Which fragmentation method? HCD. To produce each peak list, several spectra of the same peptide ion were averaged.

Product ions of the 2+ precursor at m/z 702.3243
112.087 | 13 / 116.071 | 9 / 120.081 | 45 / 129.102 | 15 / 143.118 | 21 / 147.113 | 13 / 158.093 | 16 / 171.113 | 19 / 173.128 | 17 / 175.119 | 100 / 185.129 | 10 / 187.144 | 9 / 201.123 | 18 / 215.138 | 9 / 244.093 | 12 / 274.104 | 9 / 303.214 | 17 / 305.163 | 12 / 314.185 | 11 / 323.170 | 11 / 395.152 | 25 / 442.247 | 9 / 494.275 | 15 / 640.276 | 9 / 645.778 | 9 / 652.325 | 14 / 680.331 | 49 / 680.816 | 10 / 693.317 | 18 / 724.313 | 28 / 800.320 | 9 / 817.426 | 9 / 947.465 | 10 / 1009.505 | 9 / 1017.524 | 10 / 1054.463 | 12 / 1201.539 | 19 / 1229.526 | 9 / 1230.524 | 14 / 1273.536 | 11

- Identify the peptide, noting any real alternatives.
  LSGDTLDGETAFR with a sodium ion in place of a proton (+21.982 Da); the site is not settled
Assignment confidence: 0.99

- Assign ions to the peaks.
  175.12 (y1); 494.28 (y4); 680.33 (y6); 1009.51 (y9); 645.78 (y12 2+); 201.12 (b2); 395.15 (b4); 724.31 (b7); 1229.53 (b12); 158.09 (y1-NH3); 305.16 (y2-NH3); 1273.54 (y12-NH3); 173.13 (a2); 1201.54 (a12); 693.32 (precursor-H2O 2+); 187.14 (int TL-CO); 215.14 (int TL); 112.09 (immonium R-NH3); 120.08 (immonium F); 1230.52 (b12 M+1)

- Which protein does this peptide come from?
  Alanine--tRNA ligase (alaS, P00957), residues 385 to 397.